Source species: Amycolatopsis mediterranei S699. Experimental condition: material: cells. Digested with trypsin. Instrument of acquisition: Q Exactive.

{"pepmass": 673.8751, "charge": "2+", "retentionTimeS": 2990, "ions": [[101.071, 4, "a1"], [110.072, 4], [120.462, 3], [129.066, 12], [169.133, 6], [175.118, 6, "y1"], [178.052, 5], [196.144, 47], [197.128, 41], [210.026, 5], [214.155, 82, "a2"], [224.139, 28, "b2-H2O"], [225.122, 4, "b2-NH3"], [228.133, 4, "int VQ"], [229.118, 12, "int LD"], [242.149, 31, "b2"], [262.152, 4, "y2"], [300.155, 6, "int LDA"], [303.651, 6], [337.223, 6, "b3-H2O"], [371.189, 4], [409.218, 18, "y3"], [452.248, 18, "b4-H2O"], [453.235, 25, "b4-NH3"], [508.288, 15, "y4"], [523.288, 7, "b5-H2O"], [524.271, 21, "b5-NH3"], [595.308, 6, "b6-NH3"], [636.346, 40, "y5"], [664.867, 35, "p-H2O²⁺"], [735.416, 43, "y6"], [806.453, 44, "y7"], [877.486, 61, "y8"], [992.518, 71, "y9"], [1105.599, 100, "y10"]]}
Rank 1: QILDAAVQVFSR (prob. 0.99)
Modifications: none
Precursor error: +0.2 ppm
Explained intensity: 84%
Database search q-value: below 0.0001
Source protein: TetR family transcriptional regulator (RAM_47345, A0A9R0UE85)
Residues: 23-34
Species: Amycolatopsis mediterranei
Residues whose order the peaks leave open: Q1-I2